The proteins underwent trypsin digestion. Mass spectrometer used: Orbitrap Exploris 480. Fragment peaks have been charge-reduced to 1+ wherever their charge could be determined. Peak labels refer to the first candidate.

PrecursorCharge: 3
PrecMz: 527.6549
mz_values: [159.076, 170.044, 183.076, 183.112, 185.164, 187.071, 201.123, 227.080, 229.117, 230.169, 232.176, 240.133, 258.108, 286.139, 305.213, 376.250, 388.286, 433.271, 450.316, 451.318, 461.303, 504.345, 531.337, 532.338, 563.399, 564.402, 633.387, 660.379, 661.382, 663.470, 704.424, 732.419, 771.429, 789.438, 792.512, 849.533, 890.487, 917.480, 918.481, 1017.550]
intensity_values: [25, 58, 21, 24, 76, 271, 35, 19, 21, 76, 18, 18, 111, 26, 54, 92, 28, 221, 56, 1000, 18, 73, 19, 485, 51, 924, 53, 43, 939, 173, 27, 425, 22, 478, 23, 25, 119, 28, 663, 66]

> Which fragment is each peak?
y1 +K(tmtpro) (451.318), y2 +I (564.402), y3 +V (663.470), y4 +E (792.512), y5 +G (849.533), b1 +(tmtpro)-A (376.250), b2 +G (433.271), b3 +V (532.338), b4 +E (661.382), b5 +A (732.419), b6 +G (789.438), b7 +E (918.481), b8 +V (1017.550), b6-H2O (771.429), a3 (504.345), a4 (633.387), a5 (704.424), a7 (890.487), int. GE-CO (159.076), int. GE (187.071), int. VE-CO (201.123), int. VE (229.117), int. EAG (258.108), int. GVE (286.139), intact tag (305.213)

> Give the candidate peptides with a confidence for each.
(tmtpro)-AGVEAGEVIK(tmtpro)
Probability correct: 99%

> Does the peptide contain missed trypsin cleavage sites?
Missed sites: 0.